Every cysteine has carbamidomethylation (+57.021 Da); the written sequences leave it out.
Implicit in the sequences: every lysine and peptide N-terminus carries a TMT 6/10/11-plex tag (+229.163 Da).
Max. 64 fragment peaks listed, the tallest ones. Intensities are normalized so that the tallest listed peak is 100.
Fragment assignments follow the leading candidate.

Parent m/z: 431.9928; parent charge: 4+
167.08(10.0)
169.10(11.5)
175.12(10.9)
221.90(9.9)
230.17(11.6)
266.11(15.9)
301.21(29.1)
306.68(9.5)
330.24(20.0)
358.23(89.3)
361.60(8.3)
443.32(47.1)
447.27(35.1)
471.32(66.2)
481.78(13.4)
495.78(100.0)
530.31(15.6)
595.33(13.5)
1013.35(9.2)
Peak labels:
int PA 169.10
y1 175.12
intact tag 230.17
b1 301.21
y5++ 306.68
a2 330.24
b2 358.23
a3 443.32
y8++ 447.27
b3 471.32
y9-H3PO4++ 481.78
y10-H3PO4++ 530.31
y5-NH3 595.33
Proposed peptide: AGLPPS[Phospho]PALPRPSR
Certainty: 0.99
Modifications: phosphorylation on S6; Elemental formula: C71[13C]4H127N21[15N]O22P; Calculated monoisotopic mass: 1723.9337 Da; Precursor mass error: +4.8 ppm; Bond coverage: 6 of 13; Neutral mass: 1723.942 Da; Residues the ladder does not order: P4-S6, P7-L9, P10-S13

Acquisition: Taxon: Mus musculus. Sample conditions: method: TMT labelled, phosphopeptide enrichment, LC-MS/MS. Digestion: trypsin. Fragmentation: HCD.